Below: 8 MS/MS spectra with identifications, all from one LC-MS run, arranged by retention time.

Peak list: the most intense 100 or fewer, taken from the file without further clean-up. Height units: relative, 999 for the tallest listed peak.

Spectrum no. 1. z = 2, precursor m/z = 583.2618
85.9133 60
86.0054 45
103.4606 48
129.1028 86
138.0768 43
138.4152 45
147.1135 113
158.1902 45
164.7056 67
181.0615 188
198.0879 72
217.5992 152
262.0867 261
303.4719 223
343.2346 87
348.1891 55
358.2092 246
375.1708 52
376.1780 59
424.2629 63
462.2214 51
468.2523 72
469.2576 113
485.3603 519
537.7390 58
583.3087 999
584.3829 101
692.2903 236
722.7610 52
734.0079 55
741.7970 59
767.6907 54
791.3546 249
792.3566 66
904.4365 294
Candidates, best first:
1. NM[+15.9949]LVDDNSNK: very high, 99%
Bond coverage: 5 of 9
Ions assigned: 129.1028 -> y1-18, 147.1135 -> y1, 198.0879 -> b2-64, 262.0867 -> b2, 348.1891 -> y3, 375.1708 -> b3, 692.2903 -> y6, 791.3546 -> y7, 792.3566 -> y7 iso1, 904.4365 -> y8

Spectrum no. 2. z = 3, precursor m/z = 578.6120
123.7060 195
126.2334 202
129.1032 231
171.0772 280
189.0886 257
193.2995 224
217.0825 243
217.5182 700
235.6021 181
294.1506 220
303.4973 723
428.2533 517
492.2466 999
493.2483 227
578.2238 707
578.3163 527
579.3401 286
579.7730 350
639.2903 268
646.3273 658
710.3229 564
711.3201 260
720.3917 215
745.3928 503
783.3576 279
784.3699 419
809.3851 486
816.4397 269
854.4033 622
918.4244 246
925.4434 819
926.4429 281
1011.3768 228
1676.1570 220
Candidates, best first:
1. TDVTHTQAAVAM[+15.9949]PTM[+15.9949]K: very high, 99%
Bond coverage: 8 of 15
Ions assigned: 129.1032 -> y1-18, 189.0886 -> a2, 217.0825 -> b2, 294.1506 -> y2, 428.2533 -> y4-64, 492.2466 -> y4, 493.2483 -> y4 iso1, 639.2903 -> y5, 646.3273 -> y6-64, 710.3229 -> y6, 711.3201 -> y6 iso1, 745.3928 -> y7-64, 783.3576 -> b7, 809.3851 -> y7, 854.4033 -> b8, 925.4434 -> b9, 926.4429 -> b9 iso1

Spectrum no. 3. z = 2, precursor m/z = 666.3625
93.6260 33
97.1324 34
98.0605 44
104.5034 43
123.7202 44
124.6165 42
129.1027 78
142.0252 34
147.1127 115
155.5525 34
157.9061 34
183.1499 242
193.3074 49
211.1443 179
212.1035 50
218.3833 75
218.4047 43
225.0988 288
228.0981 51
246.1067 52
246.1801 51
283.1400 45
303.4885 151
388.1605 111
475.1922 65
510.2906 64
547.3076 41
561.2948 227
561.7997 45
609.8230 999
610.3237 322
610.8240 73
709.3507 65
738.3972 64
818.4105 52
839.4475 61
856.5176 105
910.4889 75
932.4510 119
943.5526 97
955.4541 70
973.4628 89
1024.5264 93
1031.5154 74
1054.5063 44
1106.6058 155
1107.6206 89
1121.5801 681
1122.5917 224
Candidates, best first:
1. IPPNATVEYTVK: very high, 99%
Bond coverage: 9 of 11 | Source protein: FK506-binding protein 59 (Fkbp59, Q9VL78) | Organism: Drosophila melanogaster
Ions assigned: 129.1027 -> y1-18, 147.1127 -> y1, 183.1499 -> a2, 211.1443 -> b2, 212.1035 -> internal-PN, 246.1801 -> y2, 283.1400 -> internal-PNA, 510.2906 -> y4, 561.2948 -> y10^2+, 561.7997 -> y10^2+ iso1, 609.8230 -> y11^2+, 610.3237 -> y11^2+ iso1, 610.8240 -> y11^2+ iso2, 738.3972 -> y6, 839.4475 -> y7, 910.4889 -> y8, 1024.5264 -> y9, 1121.5801 -> y10, 1122.5917 -> y10 iso1

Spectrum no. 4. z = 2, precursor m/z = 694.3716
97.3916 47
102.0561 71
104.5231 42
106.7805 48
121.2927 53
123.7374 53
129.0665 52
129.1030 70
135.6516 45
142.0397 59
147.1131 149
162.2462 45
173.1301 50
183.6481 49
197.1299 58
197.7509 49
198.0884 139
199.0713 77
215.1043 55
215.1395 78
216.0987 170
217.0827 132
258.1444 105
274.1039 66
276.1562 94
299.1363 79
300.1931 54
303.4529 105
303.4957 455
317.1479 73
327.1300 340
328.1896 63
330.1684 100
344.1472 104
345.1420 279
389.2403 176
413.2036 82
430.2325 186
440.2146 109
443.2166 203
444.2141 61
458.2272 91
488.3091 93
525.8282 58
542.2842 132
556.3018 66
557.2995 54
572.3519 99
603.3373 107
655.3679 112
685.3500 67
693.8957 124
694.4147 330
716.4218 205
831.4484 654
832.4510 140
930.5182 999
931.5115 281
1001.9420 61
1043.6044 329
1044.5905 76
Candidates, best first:
1. AGSEIVDIDVIEK: very high, 99%
Bond coverage: 11 of 12 | Source protein: Filamin-A (cher, Q9VEN1) | Organism: Drosophila melanogaster
Ions assigned: 102.0561 -> Imm-E, 129.0665 -> b2, 129.1030 -> y1-18, 147.1131 -> y1, 198.0884 -> b3-18, 199.0713 -> internal-SE-18, 215.1043 -> internal-VD, 216.0987 -> b3, 217.0827 -> internal-SE, 258.1444 -> y2-18, 274.1039 -> internal-GSE, 276.1562 -> y2, 317.1479 -> a4, 327.1300 -> b4-18, 328.1896 -> internal-IVD, 330.1684 -> internal-SEI, 344.1472 -> internal-DID, 345.1420 -> b4, 389.2403 -> y3, 430.2325 -> a5, 440.2146 -> b5-18, 443.2166 -> internal-VDID, 458.2272 -> b5, 488.3091 -> y4, 603.3373 -> y5, 716.4218 -> y6, 831.4484 -> y7, 832.4510 -> y7 iso1, 930.5182 -> y8, 1043.6044 -> y9

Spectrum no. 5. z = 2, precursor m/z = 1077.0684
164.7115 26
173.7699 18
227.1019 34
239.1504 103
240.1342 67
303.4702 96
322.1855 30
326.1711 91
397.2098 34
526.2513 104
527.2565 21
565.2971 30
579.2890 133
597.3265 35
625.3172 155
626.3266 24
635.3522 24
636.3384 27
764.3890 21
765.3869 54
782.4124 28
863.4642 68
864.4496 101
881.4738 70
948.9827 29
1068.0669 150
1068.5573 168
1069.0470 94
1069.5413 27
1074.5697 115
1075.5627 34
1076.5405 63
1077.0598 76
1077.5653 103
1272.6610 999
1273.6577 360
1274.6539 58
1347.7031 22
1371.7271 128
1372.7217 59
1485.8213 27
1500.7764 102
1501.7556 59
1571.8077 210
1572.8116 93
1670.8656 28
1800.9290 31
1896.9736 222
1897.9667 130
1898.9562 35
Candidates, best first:
1. QKPEVAEVPTPGILDAGEFR: high, 90%
Bond coverage: 9 of 19
Ions assigned: 227.1019 -> internal-PE, 239.1504 -> b2-18, 240.1342 -> b2-17, 322.1855 -> y2, 326.1711 -> internal-PEV, 397.2098 -> internal-PEVA, 526.2513 -> internal-PEVAE, 527.2565 -> internal-PEVAE iso1, 565.2971 -> b5-17, 579.2890 -> y5, 625.3172 -> internal-PEVAEV, 635.3522 -> b6-18, 636.3384 -> b6-17, 764.3890 -> b7-18, 765.3869 -> b7-17, 782.4124 -> b7, 863.4642 -> b8-18, 864.4496 -> b8-17, 881.4738 -> b8, 948.9827 -> y18^2+, 1068.0669 -> precursor-18^2+, 1074.5697 -> y10, 1077.0598 -> precursor^2+, 1077.5653 -> precursor^2+ iso1, 1272.6610 -> y12, 1273.6577 -> y12 iso1, 1274.6539 -> y12 iso2, 1371.7271 -> y13, 1372.7217 -> y13 iso1, 1500.7764 -> y14, 1571.8077 -> y15, 1572.8116 -> y15 iso1, 1670.8656 -> y16, 1896.9736 -> y18, 1897.9667 -> y18 iso1, 1898.9562 -> y18 iso2

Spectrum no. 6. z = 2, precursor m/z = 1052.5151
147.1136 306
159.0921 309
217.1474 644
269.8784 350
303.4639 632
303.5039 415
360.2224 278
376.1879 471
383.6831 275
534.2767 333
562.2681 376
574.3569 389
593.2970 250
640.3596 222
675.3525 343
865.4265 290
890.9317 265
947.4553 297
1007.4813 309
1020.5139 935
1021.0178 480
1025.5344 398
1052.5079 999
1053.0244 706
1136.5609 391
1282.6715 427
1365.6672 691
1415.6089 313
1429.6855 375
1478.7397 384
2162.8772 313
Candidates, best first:
1. FLDWIM[+15.9949]EQHQADTLNVK: high, 90%
Bond coverage: 7 of 16 | Source protein: Tubulin-specific chaperone D (Tbcd, Q9VQ78) | Organism: Drosophila melanogaster
Ions assigned: 147.1136 -> y1, 159.0921 -> Imm-W, 360.2224 -> y3, 376.1879 -> b3, 534.2767 -> a4, 562.2681 -> b4, 574.3569 -> y5, 675.3525 -> b5, 1020.5139 -> precursor-64^2+, 1021.0178 -> precursor-64^2+ iso1, 1025.5344 -> y9, 1136.5609 -> y10-17, 1429.6855 -> y12

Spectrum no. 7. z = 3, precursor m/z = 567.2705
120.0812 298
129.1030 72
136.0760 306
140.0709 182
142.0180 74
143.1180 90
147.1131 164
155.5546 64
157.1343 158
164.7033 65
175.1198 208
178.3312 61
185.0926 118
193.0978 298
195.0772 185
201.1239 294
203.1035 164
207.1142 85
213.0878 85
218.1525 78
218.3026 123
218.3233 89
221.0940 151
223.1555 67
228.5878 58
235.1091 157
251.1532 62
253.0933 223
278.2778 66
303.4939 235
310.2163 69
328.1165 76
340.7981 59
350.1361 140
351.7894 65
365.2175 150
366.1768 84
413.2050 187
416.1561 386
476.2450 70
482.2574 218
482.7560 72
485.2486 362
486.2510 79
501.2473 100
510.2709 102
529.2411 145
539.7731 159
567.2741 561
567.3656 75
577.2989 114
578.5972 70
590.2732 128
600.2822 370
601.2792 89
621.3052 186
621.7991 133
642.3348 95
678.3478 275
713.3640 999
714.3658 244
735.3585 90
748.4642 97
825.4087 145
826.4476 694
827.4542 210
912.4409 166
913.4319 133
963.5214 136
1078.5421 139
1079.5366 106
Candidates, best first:
1. ETDIYDHIIDYFR: very high, 99%
Bond coverage: 9 of 12 | Source protein: R2D2 (r2d2, Q2Q0K9) | Organism: Drosophila melanogaster
Ions assigned: 120.0812 -> Imm-F, 136.0760 -> Imm-Y, 175.1198 -> y1, 203.1035 -> a2, 213.0878 -> b2-18, 223.1555 -> internal-HI-28, 251.1532 -> internal-HI, 253.0933 -> internal-DH, 328.1165 -> b3-18, 366.1768 -> internal-DHI, 416.1561 -> internal-YDH, 482.2574 -> y7^2+, 482.7560 -> y7^2+ iso1, 485.2486 -> y3, 486.2510 -> y3 iso1, 529.2411 -> internal-IYDH, 539.7731 -> y8^2+, 567.2741 -> precursor^3+, 600.2822 -> y4, 621.3052 -> y9^2+, 713.3640 -> y5, 714.3658 -> y5 iso1, 735.3585 -> y11^2+, 826.4476 -> y6, 827.4542 -> y6 iso1, 963.5214 -> y7, 1078.5421 -> y8, 1079.5366 -> y8 iso1

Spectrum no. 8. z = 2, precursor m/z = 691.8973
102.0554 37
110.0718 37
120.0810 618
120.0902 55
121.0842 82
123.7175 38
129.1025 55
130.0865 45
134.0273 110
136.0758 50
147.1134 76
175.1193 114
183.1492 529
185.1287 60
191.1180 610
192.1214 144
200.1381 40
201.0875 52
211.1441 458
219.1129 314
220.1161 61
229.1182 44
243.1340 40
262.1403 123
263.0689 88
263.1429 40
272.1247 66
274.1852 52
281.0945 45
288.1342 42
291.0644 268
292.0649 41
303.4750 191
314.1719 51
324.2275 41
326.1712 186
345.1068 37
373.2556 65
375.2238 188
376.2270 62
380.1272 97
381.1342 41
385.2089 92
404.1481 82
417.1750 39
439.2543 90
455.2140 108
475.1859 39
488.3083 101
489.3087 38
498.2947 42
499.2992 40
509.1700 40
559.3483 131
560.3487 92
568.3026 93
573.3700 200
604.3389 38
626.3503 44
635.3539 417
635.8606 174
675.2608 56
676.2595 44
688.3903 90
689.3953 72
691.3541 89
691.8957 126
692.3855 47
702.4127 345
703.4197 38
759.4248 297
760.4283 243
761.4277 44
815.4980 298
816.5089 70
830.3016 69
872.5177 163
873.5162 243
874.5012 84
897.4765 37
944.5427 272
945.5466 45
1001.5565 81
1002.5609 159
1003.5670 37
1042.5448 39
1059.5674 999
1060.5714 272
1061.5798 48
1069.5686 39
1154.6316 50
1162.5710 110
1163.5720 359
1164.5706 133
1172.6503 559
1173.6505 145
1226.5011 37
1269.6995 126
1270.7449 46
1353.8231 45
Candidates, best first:
1. LPIDELESLVVR: very high, 99%
Bond coverage: 10 of 11 | Source protein: RE02581p (Nrd1, Q5U158) | Organism: Drosophila melanogaster
Ions assigned: 102.0554 -> Imm-E, 175.1193 -> y1, 183.1492 -> a2, 211.1441 -> b2, 229.1182 -> internal-ID, 243.1340 -> internal-EL, 274.1852 -> y2, 324.2275 -> b3, 326.1712 -> internal-PID, 373.2556 -> y3, 439.2543 -> b4, 455.2140 -> internal-PIDE, 568.3026 -> b5, 573.3700 -> y5, 626.3503 -> y11-18^2+, 635.3539 -> y11^2+, 635.8606 -> y11^2+ iso1, 691.8957 -> precursor^2+, 702.4127 -> y6, 703.4197 -> y6 iso1, 815.4980 -> y7, 816.5089 -> y7 iso1, 944.5427 -> y8, 945.5466 -> y8 iso1, 1042.5448 -> y9-17, 1059.5674 -> y9, 1060.5714 -> y9 iso1, 1061.5798 -> y9 iso2, 1154.6316 -> y10-18, 1172.6503 -> y10, 1173.6505 -> y10 iso1, 1269.6995 -> y11

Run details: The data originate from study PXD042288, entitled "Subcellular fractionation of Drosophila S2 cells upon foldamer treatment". Origin (species): Drosophila melanogaster. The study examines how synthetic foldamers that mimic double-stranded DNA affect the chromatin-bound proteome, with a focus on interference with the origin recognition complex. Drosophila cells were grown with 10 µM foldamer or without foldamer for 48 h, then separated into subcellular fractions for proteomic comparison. Cells were separated with a subcellular protein fractionation kit with an adapted MNase step, then digested by iST with SP3. Peptides were run on nanoLC C18 with a 50-min gradient and DDA on a Q Exactive HF or Orbitrap Exploris 480. Sample details: material: cultured cells; medium: Schneider's Drosophila medium; time: 48 h. Enzymatic digestion was performed using trypsin. Instrument used: Q Exactive HF. Fragmentation used: HCD.